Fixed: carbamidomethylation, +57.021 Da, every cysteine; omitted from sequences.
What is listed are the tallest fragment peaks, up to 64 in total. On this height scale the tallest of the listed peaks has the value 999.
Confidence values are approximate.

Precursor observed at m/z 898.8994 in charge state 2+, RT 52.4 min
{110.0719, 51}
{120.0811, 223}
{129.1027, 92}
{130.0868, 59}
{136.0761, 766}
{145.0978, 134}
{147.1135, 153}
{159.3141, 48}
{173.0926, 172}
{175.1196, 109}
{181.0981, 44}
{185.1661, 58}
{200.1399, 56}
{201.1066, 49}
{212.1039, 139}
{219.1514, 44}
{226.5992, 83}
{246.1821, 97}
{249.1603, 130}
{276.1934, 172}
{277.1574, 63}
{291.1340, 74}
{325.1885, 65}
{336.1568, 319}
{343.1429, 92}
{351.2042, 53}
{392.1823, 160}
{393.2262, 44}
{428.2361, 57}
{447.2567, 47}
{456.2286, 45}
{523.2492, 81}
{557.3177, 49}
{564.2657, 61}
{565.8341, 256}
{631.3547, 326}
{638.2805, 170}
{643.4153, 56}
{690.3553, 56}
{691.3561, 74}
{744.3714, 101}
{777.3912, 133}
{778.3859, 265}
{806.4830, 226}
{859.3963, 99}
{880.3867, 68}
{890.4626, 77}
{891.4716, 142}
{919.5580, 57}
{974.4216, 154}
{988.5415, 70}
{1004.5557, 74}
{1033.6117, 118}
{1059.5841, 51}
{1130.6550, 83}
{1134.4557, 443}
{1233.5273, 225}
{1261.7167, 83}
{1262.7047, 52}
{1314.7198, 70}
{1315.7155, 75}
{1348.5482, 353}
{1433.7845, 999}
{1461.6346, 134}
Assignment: TAYLDVCDDTSYAFR (very high)
Modifications: only the fixed ones | Error: +6.6 ppm | Share of listed intensity explained: 39% | Precursor neutral mass: 1795.784 Da
Fragment matches:
120.08  imm. F
136.08  imm. Y
145.10  a2+
173.09  b2+
175.12  y1+
336.16  b3+
392.18  int. YLD
393.23  y3+
564.27  b5+
744.37  y6+
859.40  y7+
974.42  y8+
1134.46  y9+
1233.53  y10+
1348.55  y11+
1461.63  y12+

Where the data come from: organism=Arabidopsis thaliana. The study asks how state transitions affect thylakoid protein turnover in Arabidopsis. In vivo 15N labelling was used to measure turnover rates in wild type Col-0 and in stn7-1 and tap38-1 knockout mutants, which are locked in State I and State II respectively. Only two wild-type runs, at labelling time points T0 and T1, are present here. Experimental condition: strain: Col-0; genotype: wild type; treatment: 15N metabolic labelling. The digestion used trypsin. Acquisition: HCD on Orbitrap Exploris 240.